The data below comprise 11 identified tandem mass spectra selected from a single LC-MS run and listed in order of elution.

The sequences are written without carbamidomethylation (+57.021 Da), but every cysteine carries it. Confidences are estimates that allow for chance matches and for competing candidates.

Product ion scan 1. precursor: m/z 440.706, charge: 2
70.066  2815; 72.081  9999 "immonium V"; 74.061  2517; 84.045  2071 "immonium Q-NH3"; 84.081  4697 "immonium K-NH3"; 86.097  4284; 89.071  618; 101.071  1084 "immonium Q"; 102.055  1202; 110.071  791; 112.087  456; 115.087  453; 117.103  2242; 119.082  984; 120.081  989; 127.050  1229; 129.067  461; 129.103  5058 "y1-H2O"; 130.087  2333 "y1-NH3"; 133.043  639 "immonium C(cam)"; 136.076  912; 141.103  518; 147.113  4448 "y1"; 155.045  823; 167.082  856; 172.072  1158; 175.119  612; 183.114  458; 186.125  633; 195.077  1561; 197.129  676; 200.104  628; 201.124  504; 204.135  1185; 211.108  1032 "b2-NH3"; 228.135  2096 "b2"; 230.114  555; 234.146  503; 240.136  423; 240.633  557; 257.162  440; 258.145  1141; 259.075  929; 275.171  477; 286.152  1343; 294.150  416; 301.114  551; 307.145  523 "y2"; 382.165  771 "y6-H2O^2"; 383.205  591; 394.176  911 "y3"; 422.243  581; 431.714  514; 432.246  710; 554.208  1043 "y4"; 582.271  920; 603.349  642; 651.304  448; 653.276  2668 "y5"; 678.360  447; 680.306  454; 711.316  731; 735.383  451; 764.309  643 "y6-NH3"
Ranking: {"VQVCSCK": "near certain, 99%"}
Share of listed intensity explained: 48%
Cleavages seen: 5 of 6
Protein's organism: Mus musculus

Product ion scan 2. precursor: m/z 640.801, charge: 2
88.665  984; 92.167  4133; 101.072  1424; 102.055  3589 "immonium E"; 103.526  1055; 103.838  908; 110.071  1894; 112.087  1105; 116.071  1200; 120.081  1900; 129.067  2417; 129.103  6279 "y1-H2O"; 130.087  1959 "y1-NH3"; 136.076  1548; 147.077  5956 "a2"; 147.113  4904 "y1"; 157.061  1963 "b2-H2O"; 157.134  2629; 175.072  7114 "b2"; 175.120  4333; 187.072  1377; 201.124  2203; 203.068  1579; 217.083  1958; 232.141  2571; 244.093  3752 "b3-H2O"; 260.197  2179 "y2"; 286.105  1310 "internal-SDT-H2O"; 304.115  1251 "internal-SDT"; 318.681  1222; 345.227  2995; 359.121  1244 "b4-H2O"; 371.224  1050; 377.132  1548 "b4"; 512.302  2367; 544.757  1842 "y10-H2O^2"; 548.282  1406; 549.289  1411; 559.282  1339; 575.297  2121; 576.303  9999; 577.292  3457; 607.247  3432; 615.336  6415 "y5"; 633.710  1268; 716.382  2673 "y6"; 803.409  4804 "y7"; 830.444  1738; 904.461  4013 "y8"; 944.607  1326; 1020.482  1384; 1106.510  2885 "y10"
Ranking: {"SSSDTSTPEELK": "near certain, 99%"}
Share of listed intensity explained: 48%
Cleavages seen: 7 of 11

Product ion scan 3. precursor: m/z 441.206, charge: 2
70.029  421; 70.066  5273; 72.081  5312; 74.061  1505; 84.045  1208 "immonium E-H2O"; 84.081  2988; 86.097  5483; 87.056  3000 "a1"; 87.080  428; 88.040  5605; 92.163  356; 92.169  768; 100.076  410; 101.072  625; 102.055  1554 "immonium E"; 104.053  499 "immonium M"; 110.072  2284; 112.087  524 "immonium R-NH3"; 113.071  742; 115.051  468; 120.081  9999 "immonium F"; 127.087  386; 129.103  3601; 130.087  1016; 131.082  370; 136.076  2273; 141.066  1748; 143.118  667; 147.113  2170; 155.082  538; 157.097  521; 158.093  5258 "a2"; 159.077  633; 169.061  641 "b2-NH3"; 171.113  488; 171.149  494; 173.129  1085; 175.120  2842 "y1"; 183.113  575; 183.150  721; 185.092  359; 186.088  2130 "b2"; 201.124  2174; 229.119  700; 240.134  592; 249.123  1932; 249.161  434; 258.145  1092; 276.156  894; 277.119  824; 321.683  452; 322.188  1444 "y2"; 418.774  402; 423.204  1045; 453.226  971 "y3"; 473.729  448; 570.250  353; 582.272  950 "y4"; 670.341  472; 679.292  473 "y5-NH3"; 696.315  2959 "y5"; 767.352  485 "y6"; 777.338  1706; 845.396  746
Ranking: {"NANEMFR": "near certain, 99%"}
Share of listed intensity explained: 35%
Cleavages seen: 6 of 6
Protein's organism: Mus musculus

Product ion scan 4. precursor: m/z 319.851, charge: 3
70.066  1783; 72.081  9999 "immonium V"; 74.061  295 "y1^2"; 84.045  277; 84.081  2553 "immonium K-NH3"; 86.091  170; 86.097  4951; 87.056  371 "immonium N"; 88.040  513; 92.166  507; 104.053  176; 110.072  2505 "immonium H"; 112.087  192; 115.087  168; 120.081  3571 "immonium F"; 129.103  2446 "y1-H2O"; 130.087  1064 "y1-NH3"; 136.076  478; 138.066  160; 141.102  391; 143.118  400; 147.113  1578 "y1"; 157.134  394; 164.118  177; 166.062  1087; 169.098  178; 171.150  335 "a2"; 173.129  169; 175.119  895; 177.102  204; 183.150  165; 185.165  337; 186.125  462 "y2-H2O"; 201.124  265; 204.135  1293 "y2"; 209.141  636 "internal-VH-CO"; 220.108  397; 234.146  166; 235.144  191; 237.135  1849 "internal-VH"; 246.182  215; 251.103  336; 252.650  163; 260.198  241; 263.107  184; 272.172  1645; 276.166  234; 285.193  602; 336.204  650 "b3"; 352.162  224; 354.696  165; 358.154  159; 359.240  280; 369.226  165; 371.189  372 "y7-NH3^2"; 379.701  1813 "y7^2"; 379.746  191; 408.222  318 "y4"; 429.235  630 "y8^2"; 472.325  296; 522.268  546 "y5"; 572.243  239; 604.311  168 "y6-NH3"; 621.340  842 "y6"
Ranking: {"VVHVNGFGK via the M+1 peak": "very likely, 90%", "KKNPDEVK": "long shot, 5%"}
The fragments do not clearly separate these candidates.
Share of listed intensity explained: 63%
Cleavages seen: 7 of 8

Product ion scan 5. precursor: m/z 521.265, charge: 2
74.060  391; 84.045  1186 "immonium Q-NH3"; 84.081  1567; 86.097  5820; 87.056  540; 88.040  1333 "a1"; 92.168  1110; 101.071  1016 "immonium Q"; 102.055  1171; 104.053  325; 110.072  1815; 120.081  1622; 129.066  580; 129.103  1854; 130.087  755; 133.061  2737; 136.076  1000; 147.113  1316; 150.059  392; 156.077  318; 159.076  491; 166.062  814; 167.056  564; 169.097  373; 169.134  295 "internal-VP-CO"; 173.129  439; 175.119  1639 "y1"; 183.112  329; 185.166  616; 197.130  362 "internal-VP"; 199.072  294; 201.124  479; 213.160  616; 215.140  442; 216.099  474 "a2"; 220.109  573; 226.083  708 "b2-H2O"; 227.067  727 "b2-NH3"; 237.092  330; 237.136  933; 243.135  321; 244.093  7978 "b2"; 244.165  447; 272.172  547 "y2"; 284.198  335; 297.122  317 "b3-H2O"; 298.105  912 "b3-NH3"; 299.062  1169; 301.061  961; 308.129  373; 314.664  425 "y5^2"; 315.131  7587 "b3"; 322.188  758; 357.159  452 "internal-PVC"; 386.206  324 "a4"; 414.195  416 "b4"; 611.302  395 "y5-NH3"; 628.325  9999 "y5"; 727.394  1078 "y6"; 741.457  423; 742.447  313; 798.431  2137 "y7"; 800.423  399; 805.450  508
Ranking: {"DQAVPVCPR": "near certain, 99%"}
Share of listed intensity explained: 52%
Cleavages seen: 5 of 8
Protein's organism: Mus musculus

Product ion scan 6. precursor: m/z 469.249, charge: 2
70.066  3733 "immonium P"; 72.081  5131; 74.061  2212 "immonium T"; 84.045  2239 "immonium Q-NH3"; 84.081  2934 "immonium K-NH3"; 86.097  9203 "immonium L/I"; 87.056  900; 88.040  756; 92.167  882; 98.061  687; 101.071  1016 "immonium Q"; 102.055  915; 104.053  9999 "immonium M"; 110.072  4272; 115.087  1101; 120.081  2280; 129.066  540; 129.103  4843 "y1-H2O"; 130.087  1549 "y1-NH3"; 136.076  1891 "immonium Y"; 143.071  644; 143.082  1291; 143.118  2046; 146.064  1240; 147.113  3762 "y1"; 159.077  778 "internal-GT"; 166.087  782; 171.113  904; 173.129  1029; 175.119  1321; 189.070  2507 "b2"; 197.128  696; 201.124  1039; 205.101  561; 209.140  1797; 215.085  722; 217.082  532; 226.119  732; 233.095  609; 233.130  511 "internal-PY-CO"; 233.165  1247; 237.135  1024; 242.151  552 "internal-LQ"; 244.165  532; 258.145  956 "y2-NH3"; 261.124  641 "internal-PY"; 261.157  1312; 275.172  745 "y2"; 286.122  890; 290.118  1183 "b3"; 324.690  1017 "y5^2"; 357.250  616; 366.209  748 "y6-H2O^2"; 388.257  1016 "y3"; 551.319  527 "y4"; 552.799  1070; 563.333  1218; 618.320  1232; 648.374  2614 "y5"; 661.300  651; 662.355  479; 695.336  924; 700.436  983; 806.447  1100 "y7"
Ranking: {"MGTPYLQK": "near certain, 99%"}
Share of listed intensity explained: 56%
Cleavages seen: 7 of 7
Protein's organism: Mus musculus

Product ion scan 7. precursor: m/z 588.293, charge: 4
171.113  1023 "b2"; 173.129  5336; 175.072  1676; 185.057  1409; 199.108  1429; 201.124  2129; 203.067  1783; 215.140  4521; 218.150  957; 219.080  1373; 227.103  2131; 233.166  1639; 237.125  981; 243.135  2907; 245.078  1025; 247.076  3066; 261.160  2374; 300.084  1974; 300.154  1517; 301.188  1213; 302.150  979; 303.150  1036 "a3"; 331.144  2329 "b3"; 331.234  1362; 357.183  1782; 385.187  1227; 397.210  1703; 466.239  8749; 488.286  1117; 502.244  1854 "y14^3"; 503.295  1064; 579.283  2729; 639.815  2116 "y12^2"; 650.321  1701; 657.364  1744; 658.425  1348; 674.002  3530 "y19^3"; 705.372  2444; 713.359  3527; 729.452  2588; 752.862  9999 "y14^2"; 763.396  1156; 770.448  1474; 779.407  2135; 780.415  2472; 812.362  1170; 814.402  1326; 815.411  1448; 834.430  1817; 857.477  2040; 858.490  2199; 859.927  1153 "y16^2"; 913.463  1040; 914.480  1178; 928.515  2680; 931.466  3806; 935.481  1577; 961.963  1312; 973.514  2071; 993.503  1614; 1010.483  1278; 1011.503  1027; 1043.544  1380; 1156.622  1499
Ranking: {"LGCPGFTLPEHRPNPEEGGASK": "very likely, 90%"}
Share of listed intensity explained: 17%
Cleavages seen: 5 of 21
Protein's organism: Mus musculus

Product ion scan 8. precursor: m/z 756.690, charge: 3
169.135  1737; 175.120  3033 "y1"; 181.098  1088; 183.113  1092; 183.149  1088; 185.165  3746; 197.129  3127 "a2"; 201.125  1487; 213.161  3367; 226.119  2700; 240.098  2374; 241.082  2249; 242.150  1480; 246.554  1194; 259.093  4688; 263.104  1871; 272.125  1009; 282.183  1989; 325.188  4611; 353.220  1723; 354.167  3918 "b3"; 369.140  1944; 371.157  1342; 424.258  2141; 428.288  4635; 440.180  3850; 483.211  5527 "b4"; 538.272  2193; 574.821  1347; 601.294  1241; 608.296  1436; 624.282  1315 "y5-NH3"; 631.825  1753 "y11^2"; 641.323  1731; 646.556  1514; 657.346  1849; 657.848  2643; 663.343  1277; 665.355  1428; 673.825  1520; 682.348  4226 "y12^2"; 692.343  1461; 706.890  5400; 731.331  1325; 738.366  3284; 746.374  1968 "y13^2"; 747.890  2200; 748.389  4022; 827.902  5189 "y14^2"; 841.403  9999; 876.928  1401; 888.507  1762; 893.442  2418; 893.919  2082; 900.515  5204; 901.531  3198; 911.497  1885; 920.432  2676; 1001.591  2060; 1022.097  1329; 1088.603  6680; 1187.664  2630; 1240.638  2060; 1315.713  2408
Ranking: {"(pyro)-QLEEMYQTGSLNLHNQSHR": "very likely, 90%"}
Share of listed intensity explained: 18%
Cleavages seen: 7 of 18
Probably mixed in: VPQVSTPTLVEVSR (2+), giving b3 (325.188); b4 (424.258); y8 (900.515); y10 (1088.603); y11 (1187.664)

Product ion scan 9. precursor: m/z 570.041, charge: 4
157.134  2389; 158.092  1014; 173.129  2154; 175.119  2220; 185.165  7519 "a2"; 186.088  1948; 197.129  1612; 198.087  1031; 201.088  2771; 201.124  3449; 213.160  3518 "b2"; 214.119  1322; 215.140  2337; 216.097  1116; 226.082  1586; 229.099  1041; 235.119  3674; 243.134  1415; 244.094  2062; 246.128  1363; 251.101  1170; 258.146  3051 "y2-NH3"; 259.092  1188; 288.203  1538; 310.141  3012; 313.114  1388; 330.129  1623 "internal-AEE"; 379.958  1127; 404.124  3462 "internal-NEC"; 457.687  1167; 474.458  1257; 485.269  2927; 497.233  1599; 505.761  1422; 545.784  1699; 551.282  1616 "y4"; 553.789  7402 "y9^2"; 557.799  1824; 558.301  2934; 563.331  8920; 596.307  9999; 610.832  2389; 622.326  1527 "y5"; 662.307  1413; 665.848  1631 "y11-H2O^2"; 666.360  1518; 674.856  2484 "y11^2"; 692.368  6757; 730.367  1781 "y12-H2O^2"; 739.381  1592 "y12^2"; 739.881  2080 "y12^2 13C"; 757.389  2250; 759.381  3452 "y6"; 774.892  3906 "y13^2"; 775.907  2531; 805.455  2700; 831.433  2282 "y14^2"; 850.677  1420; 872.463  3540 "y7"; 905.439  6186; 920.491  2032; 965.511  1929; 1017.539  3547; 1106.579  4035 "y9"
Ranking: {"LVNECLAEELPHIHAFEQK": "near certain, 99%"}
Share of listed intensity explained: 33%
Cleavages seen: 10 of 18
Protein's organism: Mus musculus
Probably mixed in: VPVGDQPPDIEFQIR (3+), giving y1 (175.119); b2 (197.129); y2 (288.203); y4 (563.331); b6 (596.307); y6 (805.455); b9 (905.439); y7 (920.491); y8 (1017.539)

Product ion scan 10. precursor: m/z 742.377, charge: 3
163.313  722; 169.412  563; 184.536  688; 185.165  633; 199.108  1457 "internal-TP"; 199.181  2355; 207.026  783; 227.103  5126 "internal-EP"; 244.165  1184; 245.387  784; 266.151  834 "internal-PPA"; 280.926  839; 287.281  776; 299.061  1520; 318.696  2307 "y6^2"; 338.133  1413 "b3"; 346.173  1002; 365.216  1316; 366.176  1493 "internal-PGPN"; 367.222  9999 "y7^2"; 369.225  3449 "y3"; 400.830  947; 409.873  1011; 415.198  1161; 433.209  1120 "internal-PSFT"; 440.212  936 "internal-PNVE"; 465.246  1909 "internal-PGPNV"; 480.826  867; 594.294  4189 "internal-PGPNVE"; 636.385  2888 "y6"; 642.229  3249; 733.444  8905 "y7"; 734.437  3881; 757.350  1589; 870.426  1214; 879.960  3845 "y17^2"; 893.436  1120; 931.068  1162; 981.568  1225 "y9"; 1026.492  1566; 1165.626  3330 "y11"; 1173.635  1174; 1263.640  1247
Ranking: {"(pyro)-QEPEPGPNVEPSFTPPAVPPR": "very likely, 90%"}
Share of listed intensity explained: 62%
Cleavages seen: 7 of 20
Protein's organism: Mus musculus

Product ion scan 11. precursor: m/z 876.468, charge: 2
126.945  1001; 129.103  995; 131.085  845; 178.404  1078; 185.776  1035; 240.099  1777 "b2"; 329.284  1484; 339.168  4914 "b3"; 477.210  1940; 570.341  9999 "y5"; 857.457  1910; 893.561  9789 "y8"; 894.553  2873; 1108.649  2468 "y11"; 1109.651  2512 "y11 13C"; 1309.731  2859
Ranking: {"(pyro)-QQVSSMSGAPLLPQGLR": "very likely, 90%"}
Share of listed intensity explained: 66%
Cleavages seen: 5 of 16
Protein's organism: Mus musculus

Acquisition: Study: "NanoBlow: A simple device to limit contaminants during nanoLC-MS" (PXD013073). Sampled organism(s): Mus musculus. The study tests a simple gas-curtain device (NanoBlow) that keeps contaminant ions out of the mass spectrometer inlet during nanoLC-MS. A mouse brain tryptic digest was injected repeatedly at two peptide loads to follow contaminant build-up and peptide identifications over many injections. The digesting enzyme was trypsin. Data were collected with HCD fragmentation on Q Exactive.